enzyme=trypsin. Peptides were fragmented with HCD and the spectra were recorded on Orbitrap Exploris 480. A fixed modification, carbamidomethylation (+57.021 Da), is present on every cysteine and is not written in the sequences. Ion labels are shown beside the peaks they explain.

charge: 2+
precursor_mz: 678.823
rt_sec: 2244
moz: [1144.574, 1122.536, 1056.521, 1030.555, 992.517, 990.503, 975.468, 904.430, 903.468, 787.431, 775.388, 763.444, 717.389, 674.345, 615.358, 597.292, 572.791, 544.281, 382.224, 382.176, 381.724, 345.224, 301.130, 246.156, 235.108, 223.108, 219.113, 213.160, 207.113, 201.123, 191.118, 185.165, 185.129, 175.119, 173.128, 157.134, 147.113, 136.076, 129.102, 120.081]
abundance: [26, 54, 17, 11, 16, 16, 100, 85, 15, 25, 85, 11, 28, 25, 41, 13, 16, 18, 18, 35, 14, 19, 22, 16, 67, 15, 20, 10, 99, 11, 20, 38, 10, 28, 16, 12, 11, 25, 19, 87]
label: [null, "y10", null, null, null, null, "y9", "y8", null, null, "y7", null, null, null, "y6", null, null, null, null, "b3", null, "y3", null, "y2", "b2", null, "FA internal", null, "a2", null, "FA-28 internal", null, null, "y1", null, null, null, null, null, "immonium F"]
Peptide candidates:
1. SFFAECGNVVAR (prob. 99%)
Modified residues: only the fixed ones
Molecular formula: C59H89N17O18S
Calculated monoisotopic mass: 1355.6292 Da
Intensity explained: 62%
Observed mass: 1355.631 Da
Residues whose order the peaks leave open: S1-F2, G7-V9